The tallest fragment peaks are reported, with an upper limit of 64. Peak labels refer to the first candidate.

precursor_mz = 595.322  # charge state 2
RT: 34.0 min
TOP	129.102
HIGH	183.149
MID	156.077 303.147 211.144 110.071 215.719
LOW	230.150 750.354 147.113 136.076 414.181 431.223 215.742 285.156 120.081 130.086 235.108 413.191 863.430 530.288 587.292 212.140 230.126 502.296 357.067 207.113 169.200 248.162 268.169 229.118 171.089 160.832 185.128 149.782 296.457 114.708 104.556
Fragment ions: {"110.07": "H immonium", "120.08": "F immonium", "136.08": "Y immonium", "156.08": "y1", "212.14": "b2-H2O", "230.15": "b2", "285.16": "int(GVQ)", "303.15": "y2", "413.19": "y3-H2O", "414.18": "y3-NH3", "587.29": "y5", "750.35": "y6", "863.43": "y7"}
Possible sequences: {"TKPIYGVQFH": "firm"}
Molecular formula: C57H84N14O14
Explained intensity: 31%
Protein match: GMP synthase [glutamine-hydrolyzing] subunit A (guaAA, Q58970)
Precursor neutral mass: 1188.629 Da
Termini: one end was not made by the enzyme

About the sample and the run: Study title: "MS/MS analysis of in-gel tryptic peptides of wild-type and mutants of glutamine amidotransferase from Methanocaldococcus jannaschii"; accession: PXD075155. Species: Methanocaldococcus jannaschii. The sample: material: purified recombinant glutamine amidotransferase, in-gel tryptic peptides; genotype: D110N substitution. The proteins were cleaved with trypsin. For these measurements the instrument was Q Exactive HF.